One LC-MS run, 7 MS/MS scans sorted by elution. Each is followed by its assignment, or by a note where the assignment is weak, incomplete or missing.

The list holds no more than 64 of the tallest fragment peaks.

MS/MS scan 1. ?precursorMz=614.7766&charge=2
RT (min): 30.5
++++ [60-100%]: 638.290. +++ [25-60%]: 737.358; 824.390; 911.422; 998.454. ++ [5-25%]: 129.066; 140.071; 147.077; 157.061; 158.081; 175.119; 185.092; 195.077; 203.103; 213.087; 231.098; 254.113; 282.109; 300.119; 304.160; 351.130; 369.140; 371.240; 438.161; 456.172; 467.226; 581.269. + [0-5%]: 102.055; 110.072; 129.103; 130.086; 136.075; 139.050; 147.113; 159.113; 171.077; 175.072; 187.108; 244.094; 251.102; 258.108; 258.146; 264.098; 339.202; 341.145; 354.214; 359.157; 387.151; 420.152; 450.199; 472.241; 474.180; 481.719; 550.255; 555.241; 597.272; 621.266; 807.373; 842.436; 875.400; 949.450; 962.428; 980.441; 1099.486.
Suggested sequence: ETSSSVGNYER (0.99)
Explained peaks:
ion	m/z
a1	102.055
Imm-Y	136.075
int(SS-CO)	147.077
int(SS-H2O)	157.061
int(SV-CO)	159.113
int(SS)	175.072
y1	175.119
int(SV)	187.108
a2	203.103
b2-H2O	213.087
b2	231.098
b3-H2O	300.119
y2	304.160
b4-H2O	387.151
y3-NH3	450.199
y3	467.226
b5-H2O	474.180
y10 2+	550.255
y4	581.269
y5-NH3	621.266
y5	638.290
y6	737.358
y7	824.390
y8	911.422
y9-H2O	980.441
y9	998.454

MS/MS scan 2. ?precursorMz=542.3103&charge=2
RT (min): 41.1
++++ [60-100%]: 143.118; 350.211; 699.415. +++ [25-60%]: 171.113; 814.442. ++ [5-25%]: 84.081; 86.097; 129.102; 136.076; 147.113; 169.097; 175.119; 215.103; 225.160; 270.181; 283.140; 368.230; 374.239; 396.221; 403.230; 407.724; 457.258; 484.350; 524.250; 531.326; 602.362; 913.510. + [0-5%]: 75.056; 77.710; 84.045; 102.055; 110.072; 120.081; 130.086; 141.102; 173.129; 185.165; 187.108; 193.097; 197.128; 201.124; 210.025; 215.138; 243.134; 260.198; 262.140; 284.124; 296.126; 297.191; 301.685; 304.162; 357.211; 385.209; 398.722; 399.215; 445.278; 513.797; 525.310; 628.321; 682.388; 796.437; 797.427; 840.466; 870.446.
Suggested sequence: GIVDPAKVER (0.99)
Explained peaks:
ion	m/z
Imm-E-H2O	84.045
Imm-K-NH3	84.081
Imm-L/I	86.097
Imm-E	102.055
int(PA-CO)	141.102
a2	143.118
int(PA)	169.097
b2	171.113
y1	175.119
int(VD-CO)	187.108
int(VD)	215.103
b3	270.181
int(DPA)	284.124
int(PAK)	297.191
y5 2+	301.685
y2	304.162
y6 2+	350.211
a4	357.211
b4	385.209
y7-H2O 2+	398.722
y7-NH3 2+	399.215
y3	403.230
y7 2+	407.724
y8 2+	457.258
y9 2+	513.797
y4	531.326
y5	602.362
y6-NH3	682.388
y6	699.415
y7-H2O	796.437
y7	814.442
y8	913.510

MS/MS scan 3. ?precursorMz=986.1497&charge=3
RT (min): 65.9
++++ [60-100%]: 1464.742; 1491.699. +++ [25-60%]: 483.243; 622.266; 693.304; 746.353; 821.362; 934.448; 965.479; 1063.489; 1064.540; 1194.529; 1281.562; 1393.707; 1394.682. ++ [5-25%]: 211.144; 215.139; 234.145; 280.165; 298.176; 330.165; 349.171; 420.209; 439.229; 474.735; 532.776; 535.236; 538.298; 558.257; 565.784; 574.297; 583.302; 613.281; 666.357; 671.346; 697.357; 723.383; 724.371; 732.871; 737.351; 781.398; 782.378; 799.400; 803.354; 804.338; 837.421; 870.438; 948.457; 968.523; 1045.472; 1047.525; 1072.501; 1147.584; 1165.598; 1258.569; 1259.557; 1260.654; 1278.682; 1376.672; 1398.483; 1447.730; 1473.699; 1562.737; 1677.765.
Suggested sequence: TVTHVQGNQVTLDAPLSMELQASDADSK picked at isotope +1 (0.99)
Explained peaks:
ion	m/z
int(PL)	211.144
int(TL)	215.139
y2	234.145
int(PLS-H2O)	280.165
int(PLS)	298.176
int(TLD)	330.165
y3	349.171
y4	420.209
b4	439.229
b9-NH3 2+	474.735
b9 2+	483.243
b10 2+	532.776
y5	535.236
b5	538.298
int(PLSME)	558.257
b11-H2O 2+	574.297
b11 2+	583.302
y6	622.266
b6	666.357
int(PLSMEL)	671.346
y7	693.304
b13 2+	697.357
b7	723.383
b14 2+	732.871
y14-H2O 2+	737.351
y14 2+	746.353
b15 2+	781.398
y8-H2O	803.354
y8-NH3	804.338
y8	821.362
b8	837.421
y9	934.448
b9-NH3	948.457
b9	965.479
y10-H2O	1045.472
b10-NH3	1047.525
y10	1063.489
b10	1064.540
b11-H2O	1147.584
b11	1165.598
y11	1194.529
b12	1278.682
y12	1281.562
b13-NH3	1376.672
b13	1393.707
b14-NH3	1447.730
b14	1464.742
y14-H2O	1473.699
y14	1491.699
y15	1562.737
y16	1677.765

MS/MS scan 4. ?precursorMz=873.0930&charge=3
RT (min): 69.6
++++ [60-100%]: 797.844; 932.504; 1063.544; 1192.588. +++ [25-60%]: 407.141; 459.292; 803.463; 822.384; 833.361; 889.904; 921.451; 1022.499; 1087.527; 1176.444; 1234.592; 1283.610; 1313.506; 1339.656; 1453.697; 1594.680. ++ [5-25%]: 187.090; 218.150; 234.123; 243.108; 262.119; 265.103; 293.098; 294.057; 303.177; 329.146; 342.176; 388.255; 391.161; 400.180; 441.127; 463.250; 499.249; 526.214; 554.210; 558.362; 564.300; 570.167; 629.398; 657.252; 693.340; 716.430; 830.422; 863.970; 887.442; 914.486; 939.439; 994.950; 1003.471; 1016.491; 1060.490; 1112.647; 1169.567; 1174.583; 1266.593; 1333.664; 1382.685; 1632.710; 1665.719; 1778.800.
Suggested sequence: KTLEDATAGEAFVNFTVEETNTTK picked at isotope +1 (0.99)
Explained peaks:
ion	m/z
int(AGEA)	329.146
y4	463.250
y5	564.300
y6	693.340
y7	822.384
b8	830.422
b9	887.442
y8	921.451
b10	1016.491
y9	1022.499
b11	1087.527
y10	1169.567
b12	1234.592
y11-NH3	1266.593
y11	1283.610
b13	1333.664
y12	1382.685

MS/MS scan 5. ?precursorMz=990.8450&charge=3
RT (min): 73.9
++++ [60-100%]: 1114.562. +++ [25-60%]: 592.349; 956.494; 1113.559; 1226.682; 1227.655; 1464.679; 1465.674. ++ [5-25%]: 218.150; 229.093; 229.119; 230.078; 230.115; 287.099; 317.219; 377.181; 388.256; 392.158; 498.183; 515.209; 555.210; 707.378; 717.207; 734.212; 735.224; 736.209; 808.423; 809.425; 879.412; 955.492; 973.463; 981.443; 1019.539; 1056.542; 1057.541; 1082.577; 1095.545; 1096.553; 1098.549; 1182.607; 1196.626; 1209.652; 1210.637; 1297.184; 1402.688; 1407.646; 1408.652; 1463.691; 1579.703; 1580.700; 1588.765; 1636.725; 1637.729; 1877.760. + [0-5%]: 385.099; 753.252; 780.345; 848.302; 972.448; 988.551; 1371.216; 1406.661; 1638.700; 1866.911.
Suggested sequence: TQFTVNNPSLWSTEHPTLNNLSVQLK picked at isotope +2 (0.45)
Explained peaks:
ion	m/z
b2	230.115
b3	377.181
y3	388.256
y25 3+	956.494
b9-NH3	972.448
y19 2+	1082.577
y21 2+	1196.626
b25-H2O 2+	1402.688

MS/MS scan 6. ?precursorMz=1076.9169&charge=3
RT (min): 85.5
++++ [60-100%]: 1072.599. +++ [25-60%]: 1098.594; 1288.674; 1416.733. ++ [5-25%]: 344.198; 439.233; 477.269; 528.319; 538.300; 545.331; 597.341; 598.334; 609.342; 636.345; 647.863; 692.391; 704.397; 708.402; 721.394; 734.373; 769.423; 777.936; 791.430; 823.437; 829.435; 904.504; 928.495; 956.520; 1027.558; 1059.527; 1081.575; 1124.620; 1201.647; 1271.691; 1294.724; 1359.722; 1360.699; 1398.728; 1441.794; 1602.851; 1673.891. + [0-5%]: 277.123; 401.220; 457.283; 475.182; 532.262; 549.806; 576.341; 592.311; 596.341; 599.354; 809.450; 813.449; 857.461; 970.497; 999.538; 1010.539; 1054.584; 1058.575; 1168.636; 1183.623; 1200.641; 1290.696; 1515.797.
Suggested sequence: VAPVNQVTFAAPVFIASVGASEPALSGAVSATAK picked at isotope +1 (0.99)
Explained peaks:
ion	m/z
int(PVF)	344.198
int(PVNQ)	439.233
int(PVFI)	457.283
y5	477.269
int(PVFIA)	528.319
int(PVNQV)	538.300
y6	576.341
b6-NH3	592.311
b6	609.342
y8	704.397
b7	708.402
y9	791.430
b8	809.450
y10	904.504
b9	956.520
b10-NH3	1010.539
b10	1027.558
y12-H2O	1054.584
y12	1072.599
b11-NH3	1081.575
b11	1098.594
y13-H2O	1183.623
y13	1201.647
y14	1288.674
b13	1294.724
y15	1359.722
y16-H2O	1398.728
y16	1416.733
b14	1441.794
y17	1515.797
y18	1602.851
y19	1673.891

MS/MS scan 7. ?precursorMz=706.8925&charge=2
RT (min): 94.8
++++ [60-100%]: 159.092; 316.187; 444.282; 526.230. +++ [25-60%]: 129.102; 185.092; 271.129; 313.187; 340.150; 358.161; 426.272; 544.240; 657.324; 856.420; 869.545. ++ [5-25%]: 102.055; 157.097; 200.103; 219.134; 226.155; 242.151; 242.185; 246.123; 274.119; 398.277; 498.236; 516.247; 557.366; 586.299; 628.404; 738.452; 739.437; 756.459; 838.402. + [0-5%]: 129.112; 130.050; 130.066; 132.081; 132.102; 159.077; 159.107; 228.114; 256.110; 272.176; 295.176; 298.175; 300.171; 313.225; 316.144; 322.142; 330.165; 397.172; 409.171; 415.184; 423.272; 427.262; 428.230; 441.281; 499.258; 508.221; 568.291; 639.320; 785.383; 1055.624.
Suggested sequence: [Formyl]-IESWLQAIKPSL (0.90)
Explained peaks:
ion	m/z
Imm-E	102.055
y1	132.102
int(PS-CO)	157.097
Imm-W	159.092
int(PS)	185.092
int(QA)	200.103
y2	219.134
int(KP)	226.155
int(LQ)	242.151
int(IK)	242.185
int(SW-CO)	246.123
int(SW-H2O)	256.110
b2	271.129
int(WL-CO)	272.176
int(SW)	274.119
y3-H2O	298.175
int(WL)	300.171
int(LQA)	313.187
int(AIK)	313.225
y3	316.187
a3	330.165
b3-H2O	340.150
b3	358.161
y4-H2O	426.272
int(WLQ)	428.230
int(QAIK)	441.281
y4	444.282
a4	516.247
b4-H2O	526.230
b4	544.240
y5	557.366
y6	628.404
b5-H2O	639.320
b5	657.324
y7-H2O	738.452
y7-NH3	739.437
y7	756.459
b6	785.383
b7-H2O	838.402
b7	856.420
y8	869.545
y9	1055.624

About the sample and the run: This sample is of Segatella baroniae B14 origin. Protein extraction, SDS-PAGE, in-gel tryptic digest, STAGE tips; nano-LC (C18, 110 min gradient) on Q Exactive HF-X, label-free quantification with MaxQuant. Conditions of this sample: strain: B14; material: cells; medium: M2-B. The protease used was trypsin. Fragmentation mode: HCD.